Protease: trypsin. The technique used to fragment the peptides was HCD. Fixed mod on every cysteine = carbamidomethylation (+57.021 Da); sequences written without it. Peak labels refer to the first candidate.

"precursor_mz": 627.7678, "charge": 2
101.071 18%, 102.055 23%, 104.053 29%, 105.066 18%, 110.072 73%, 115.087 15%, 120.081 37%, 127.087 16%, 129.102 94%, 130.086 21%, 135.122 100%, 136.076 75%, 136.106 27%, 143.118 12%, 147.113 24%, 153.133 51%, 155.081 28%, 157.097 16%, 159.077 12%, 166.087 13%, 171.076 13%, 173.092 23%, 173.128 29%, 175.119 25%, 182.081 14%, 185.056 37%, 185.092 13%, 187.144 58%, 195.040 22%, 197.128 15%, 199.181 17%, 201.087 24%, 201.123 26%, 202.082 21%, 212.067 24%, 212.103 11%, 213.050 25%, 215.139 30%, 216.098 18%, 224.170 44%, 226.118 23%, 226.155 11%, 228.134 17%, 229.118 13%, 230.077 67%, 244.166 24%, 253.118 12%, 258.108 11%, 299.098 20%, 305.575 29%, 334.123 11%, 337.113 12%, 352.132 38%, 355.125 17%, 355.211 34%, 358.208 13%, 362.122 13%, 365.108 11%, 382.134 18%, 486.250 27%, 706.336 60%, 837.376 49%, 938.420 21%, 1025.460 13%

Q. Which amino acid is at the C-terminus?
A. Residue: lysine (K).

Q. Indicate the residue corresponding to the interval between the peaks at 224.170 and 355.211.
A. Between the peaks lies a gap of 131.041, matching methionine (M), for which the residue mass is 131.040.

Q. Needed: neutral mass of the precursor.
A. M = (m/z − 1.00728) × 2 = 1253.521 Da.

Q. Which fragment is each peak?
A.
153.13  y1 +K[Label:13C(6)]
224.17  y2 +A
355.21  y3 +M
486.25  y4 +M
706.34  y6 +GY
837.38  y7 +M
938.42  y8 +T
1025.46  y9 +S
230.08  b2 +DN
135.12  y1-H2O
136.11  y1-NH3
212.07  b2-H2O
213.05  b2-NH3
299.10  b3-H2O
202.08  a2
334.12  internal MMA
352.13  internal MGY
104.05  Imm-M
136.08  Imm-Y

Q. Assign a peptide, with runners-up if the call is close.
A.
- DNSTMGYMMAK[Label:13C(6)] [99%]

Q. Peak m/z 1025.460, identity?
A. m/z 1025.460, ion y9, the last 9 residues (STMGYMMAK), charge 1+.

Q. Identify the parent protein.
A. Heat shock protein HSP 90-beta (Hsp90ab1, P11499), residues 613 to 623.

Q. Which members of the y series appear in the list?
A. y1, y2, y3, y4, y6, y7, y8 and y9.

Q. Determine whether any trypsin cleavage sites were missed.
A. No missed sites.